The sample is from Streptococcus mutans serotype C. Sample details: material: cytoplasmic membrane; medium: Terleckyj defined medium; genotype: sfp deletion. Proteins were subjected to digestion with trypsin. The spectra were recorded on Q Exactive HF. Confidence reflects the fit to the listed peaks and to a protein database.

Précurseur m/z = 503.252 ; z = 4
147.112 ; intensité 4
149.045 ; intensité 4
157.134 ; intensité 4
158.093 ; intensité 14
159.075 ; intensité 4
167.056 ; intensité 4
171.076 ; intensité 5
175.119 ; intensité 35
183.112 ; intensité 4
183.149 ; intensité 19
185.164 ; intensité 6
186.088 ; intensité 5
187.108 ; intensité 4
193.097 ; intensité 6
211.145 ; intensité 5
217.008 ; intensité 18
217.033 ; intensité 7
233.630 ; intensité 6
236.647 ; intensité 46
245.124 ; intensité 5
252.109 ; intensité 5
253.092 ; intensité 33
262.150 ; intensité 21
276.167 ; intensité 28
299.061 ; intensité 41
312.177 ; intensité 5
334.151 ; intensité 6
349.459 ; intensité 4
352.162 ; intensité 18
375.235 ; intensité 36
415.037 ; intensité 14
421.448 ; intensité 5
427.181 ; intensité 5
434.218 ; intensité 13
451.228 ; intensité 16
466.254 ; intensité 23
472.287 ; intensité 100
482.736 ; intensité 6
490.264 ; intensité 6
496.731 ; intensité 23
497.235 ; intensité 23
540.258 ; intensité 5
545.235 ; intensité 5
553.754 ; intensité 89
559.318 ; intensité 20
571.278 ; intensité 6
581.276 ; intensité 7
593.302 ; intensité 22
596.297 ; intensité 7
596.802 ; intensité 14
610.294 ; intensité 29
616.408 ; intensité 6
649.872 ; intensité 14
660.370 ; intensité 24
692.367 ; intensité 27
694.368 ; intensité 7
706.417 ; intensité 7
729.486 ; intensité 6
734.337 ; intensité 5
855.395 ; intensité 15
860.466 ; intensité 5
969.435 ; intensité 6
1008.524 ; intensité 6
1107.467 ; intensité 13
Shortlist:
1. HDVVFQEHNIMTSPLSR, near certain, 99%
Molecular formula: C87H136N26O27S | Calculated monoisotopic mass: 2008.9789 Da | Intensity explained: 60% | Bonds covered: 13 of 16 | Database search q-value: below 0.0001 | Order not shown by the fragments: H1-D2, F5-E7
Labelled peaks:
147.112 ; intensité 4 = ?
149.045 ; intensité 4 = ?
157.134 ; intensité 4 = ?
158.093 ; intensité 14 = y1-17
159.075 ; intensité 4 = ?
167.056 ; intensité 4 = ?
171.076 ; intensité 5 = ?
175.119 ; intensité 35 = y1
183.112 ; intensité 4 = ?
183.149 ; intensité 19 = internal-PL-28
185.164 ; intensité 6 = ?
186.088 ; intensité 5 = ?
187.108 ; intensité 4 = ?
193.097 ; intensité 6 = ?
211.145 ; intensité 5 = internal-PL
217.008 ; intensité 18 = ?
217.033 ; intensité 7 = ?
233.630 ; intensité 6 = ?
236.647 ; intensité 46 = y4^2
245.124 ; intensité 5 = y2-17
252.109 ; intensité 5 = internal-HN
253.092 ; intensité 33 = b2
262.150 ; intensité 21 = y2
276.167 ; intensité 28 = ?
299.061 ; intensité 41 = ?
312.177 ; intensité 5 = ?
334.151 ; intensité 6 = b3-18
349.459 ; intensité 4 = ?
352.162 ; intensité 18 = b3
375.235 ; intensité 36 = y3
415.037 ; intensité 14 = ?
421.448 ; intensité 5 = ?
427.181 ; intensité 5 = ?
434.218 ; intensité 13 = ?
451.228 ; intensité 16 = b4
466.254 ; intensité 23 = ?
472.287 ; intensité 100 = y4
482.736 ; intensité 6 = ?
490.264 ; intensité 6 = ?
496.731 ; intensité 23 = b8^2
497.235 ; intensité 23 = b8^2+i
540.258 ; intensité 5 = ?
545.235 ; intensité 5 = b9-17^2
553.754 ; intensité 89 = b9^2
559.318 ; intensité 20 = y5
571.278 ; intensité 6 = ?
581.276 ; intensité 7 = ?
593.302 ; intensité 22 = ?
596.297 ; intensité 7 = ?
596.802 ; intensité 14 = ?
610.294 ; intensité 29 = b10^2
616.408 ; intensité 6 = ?
649.872 ; intensité 14 = ?
660.370 ; intensité 24 = y6
692.367 ; intensité 27 = ?
694.368 ; intensité 7 = ?
706.417 ; intensité 7 = ?
729.486 ; intensité 6 = ?
734.337 ; intensité 5 = ?
855.395 ; intensité 15 = b7
860.466 ; intensité 5 = ?
969.435 ; intensité 6 = ?
1008.524 ; intensité 6 = ?
1107.467 ; intensité 13 = ?